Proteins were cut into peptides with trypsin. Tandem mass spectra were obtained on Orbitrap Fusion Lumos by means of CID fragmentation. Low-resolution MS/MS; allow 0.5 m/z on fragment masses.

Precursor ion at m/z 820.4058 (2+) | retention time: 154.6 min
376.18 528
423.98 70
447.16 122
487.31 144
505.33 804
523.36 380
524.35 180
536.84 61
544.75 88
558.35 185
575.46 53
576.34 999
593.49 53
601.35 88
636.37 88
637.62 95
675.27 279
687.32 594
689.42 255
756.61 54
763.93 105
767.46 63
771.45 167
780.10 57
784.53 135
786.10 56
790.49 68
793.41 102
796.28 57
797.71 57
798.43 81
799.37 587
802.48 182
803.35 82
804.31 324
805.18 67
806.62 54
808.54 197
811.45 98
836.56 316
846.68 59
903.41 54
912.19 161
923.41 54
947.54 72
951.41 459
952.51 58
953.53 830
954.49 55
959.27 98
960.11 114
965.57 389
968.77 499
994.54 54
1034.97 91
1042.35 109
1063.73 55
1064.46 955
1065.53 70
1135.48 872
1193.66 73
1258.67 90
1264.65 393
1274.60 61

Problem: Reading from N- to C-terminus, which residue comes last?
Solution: Lysine [K].

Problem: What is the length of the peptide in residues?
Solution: Residue count: 12.

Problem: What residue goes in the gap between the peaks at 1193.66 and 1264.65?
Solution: Subtraction gives 70.99, which matches the residue mass of alanine (A) (71.04).

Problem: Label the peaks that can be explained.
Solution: y2+ +EK[TMT6plex] (505.33); y3+ +A (576.34); y4+ +L (689.42); y5+ +F (836.56); y6+ +E (965.57); y8+ +EV (1193.66); y9+ +A (1264.65); b4+ (447.16); b6+ +EV (675.27); b7+ +E (804.31); b8+ +F (951.41); b9+ +L (1064.46); b10+ +A (1135.48); y2-H2O+ (487.31); y3-H2O+ (558.35); y6-H2O+ (947.54); a8+ (923.41); y1+ or b3+ (376.18); parent-H2O++ (811.45); b7+ isotope (805.18); b8+ isotope (952.51); b9+ isotope (1065.53)

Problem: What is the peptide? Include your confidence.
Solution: [Acetyl]-M[Oxidation]DAAEVEFLAEK[TMT6plex] (very high, 99%)

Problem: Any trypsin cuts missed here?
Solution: No.

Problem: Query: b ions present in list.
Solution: b4, b6, b7, b8, b9 and b10.

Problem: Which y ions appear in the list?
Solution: y2, y3, y4, y5, y6, y8 and y9.

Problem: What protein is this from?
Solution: DNA replication complex GINS protein PSF2 (GINS2, Q9Y248), residues 1 to 12.